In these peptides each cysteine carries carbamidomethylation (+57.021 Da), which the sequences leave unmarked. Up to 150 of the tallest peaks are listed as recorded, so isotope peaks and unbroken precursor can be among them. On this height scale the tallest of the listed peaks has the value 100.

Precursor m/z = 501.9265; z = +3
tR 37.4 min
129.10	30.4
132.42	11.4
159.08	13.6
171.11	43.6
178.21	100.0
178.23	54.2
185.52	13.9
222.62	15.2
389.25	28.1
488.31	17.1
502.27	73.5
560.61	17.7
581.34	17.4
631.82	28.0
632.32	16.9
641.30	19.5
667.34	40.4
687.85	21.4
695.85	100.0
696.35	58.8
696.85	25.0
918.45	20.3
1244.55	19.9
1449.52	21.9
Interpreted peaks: y_12²⁺ (695.85) | y_12²⁺+i (696.35) | b_2 (171.11) | y_11²⁺ (667.34) | y_1-H2O (129.10) | y_2 (389.25) | y_10²⁺ (631.82) | y_12²⁺+2i (696.85) | y_7 (918.45) | y_10²⁺+i (632.32) | AS internal (159.08)
Candidate sequences:
1) LGASEKDAEDVK[+114.0429]K, high, 98%
Modified residues: a diglycine remnant of ubiquitin on K12
Chemical formula: C62H106N18O25
Calculated monoisotopic mass: 1502.7577 Da
Precursor error: +0.0 ppm
Cleavages seen: 5 of 12
Stretches of unproven order: S4-K6, D7-V11, K12-K13

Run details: The origin of the sample is Homo sapiens. Experimental condition: strain: HEK293T; material: cells; genotype: mysterin RING finger mutant (H4014N) overexpression; extract: K-ε-GG ubiquitin remnant peptide enrichment. Protease: trypsin. Acquisition: HCD on Orbitrap Fusion Lumos.